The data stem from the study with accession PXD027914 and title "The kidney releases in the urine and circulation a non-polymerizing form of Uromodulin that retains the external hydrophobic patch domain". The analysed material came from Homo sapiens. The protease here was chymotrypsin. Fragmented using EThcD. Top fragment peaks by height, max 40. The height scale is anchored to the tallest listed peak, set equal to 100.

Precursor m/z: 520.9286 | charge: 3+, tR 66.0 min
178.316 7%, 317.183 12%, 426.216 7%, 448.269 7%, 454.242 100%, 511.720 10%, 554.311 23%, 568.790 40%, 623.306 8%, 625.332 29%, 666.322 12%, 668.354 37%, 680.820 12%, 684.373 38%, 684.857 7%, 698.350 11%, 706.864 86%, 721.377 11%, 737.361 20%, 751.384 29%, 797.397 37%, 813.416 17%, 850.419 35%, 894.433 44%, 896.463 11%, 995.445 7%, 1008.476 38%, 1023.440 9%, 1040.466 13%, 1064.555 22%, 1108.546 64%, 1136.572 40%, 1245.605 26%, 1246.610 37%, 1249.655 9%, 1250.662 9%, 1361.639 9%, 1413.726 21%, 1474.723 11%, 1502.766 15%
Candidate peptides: {"ALDHDPVENKIYF": "very high"}
Mods: none; Theoretical neutral mass: 1559.7620 Da; Explained intensity: 80%; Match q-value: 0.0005; From protein: Pro-epidermal growth factor (EGF, P01133); Position in protein: 516-528; Precursor neutral mass: 1559.764 Da; Order taken from the database: D5-P6
What each peak is:
317.183	c3
426.216	z3
454.242	c4
554.311	z4
568.790	c10^2+
623.306	z10^2+
625.332	c11^2+
666.322	c6
668.354	z5
680.820	z11^2+
684.373	y5
698.350	b12^2+
706.864	c12^2+
737.361	z12^2+
797.397	z6
813.416	y6
894.433	c8
896.463	z7
1008.476	c9
1108.546	z9
1136.572	c10
1245.605	z10
1246.610	z10+H
1249.655	c11
1250.662	c11 isotope
1361.639	z11+H
1474.723	z12+H